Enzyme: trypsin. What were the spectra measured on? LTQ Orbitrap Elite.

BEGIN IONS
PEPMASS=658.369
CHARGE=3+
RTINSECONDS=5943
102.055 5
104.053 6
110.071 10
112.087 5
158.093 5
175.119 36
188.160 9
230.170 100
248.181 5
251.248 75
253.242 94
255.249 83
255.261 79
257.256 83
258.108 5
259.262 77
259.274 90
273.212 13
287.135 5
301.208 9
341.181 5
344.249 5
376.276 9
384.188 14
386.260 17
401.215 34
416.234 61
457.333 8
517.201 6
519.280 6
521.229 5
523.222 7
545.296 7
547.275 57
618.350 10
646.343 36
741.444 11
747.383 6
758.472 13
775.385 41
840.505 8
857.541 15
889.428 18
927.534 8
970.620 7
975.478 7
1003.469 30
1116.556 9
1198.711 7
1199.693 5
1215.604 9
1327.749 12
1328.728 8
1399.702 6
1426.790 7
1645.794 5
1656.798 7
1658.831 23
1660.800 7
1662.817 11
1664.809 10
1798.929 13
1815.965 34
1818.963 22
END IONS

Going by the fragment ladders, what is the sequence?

For the precursor at m/z 658.369 in charge state 3+, the neutral mass is 1972.085 Da.

Beginning at water plus a proton (19.018), read the y ions from the C-terminus:
y1 175.119: +156.101 = R
y3 401.215: +226.096 = perhaps E + P (order unknown)
y4 758.472: +357.257 = K(+229.16)
y5 857.541: +99.069 = V
y6 970.620: +113.079 = L/I
y8 1198.711: +228.091 = perhaps M + P, or N + N (order unknown)
y9 1327.749: +129.038 = E
From: last y ion; to: whole peptide (MH+); difference: 645.34 = a gap (residues unknown)

The b series goes from the N-terminus, and its starting value is a proton (1.007):
b1 301.208: +300.201 = A with the terminal +229.16
b2 416.234: +115.026 = D
b3 547.275: +131.041 = M
b4 646.343: +99.068 = V
b5 775.385: +129.042 = E
b6 889.428: +114.043 = N
b7 1003.469: +114.041 = N
b8 1116.556: +113.087 = L/I

These steps get as far as [TMT6plex]-ADMVENNLVK[TMT6plex]<gap 226.096>R, leaving the gaps open. L is written for L/I.

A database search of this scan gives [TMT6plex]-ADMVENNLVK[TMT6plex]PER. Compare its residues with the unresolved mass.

226.096 = PE (calculated 226.095)
Calculated mass 1972.082 Da; observed 1972.085 Da.

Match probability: 0.99
Assigned peaks: 102.055 (E immonium), 104.053 (M immonium), 112.087 (R-NH3 immonium), 158.093 (y1-NH3), 175.119 (y1), 230.170 (cleaved tag), 273.212 (a1), 287.135 (y2-NH3), 301.208 (b1), 384.188 (y3-NH3), 401.215 (y3), 416.234 (b2), 519.280 (a3), 547.275 (b3), 618.350 (a4), 646.343 (b4), 741.444 (y4-NH3), 758.472 (y4), 775.385 (b5), 857.541 (y5), 889.428 (b6), 970.620 (y6), 975.478 (a7), 1003.469 (b7), 1116.556 (b8), 1198.711 (y8), 1327.749 (y9)